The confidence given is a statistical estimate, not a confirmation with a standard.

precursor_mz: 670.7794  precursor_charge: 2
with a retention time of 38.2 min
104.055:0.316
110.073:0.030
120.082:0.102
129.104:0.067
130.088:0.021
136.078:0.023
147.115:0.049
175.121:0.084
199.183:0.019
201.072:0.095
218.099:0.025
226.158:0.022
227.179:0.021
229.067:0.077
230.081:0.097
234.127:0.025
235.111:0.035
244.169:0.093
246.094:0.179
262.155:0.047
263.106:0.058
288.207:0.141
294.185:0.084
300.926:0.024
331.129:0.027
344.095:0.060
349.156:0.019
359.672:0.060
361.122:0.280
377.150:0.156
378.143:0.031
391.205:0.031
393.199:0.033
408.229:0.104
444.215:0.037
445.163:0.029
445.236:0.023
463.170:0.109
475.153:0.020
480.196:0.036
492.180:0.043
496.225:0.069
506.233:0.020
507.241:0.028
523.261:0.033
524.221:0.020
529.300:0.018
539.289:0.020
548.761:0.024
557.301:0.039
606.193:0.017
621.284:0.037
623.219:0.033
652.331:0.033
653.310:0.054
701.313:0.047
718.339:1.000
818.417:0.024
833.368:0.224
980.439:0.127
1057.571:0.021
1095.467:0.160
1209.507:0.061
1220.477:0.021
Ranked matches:
- MNDFDPNNMSR, probability 0.99
Modified residues: none
Error: +11.7 ppm
Share of listed intensity explained: 68%
Bond coverage: 10 of 10
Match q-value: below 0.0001
Observed mass: 1339.544 Da
Order taken from the database: none
Interpreted peaks: y1 (175.121) | y2 (262.155) | y3 (393.199) | y4 (507.241) | y5 (621.284) | y6 (718.339) | y6^2+ (359.672) | y7 (833.368) | y8 (980.439) | y9 (1095.467) | y10 (1209.507) | b2 (246.094) | b3 (361.122) | b5 (623.219) | y6-NH3 (701.313) | b2-NH3 (229.067) | b3-NH3 (344.095) | b5-NH3 (606.193) | a2 (218.099) | internal ND (230.081) | internal DF-CO (235.111) | internal DF (263.106) | internal NDF (377.150) | internal NDFD (492.180) | immonium M (104.055) | immonium F (120.082)

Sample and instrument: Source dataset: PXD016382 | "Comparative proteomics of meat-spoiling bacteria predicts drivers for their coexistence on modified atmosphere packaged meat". The sample: material: bacterial cells; medium: meat simulation medium; time: exponential growth phase. The protease here was trypsin. Instrument: Q Exactive HF-X (fragmentation by HCD).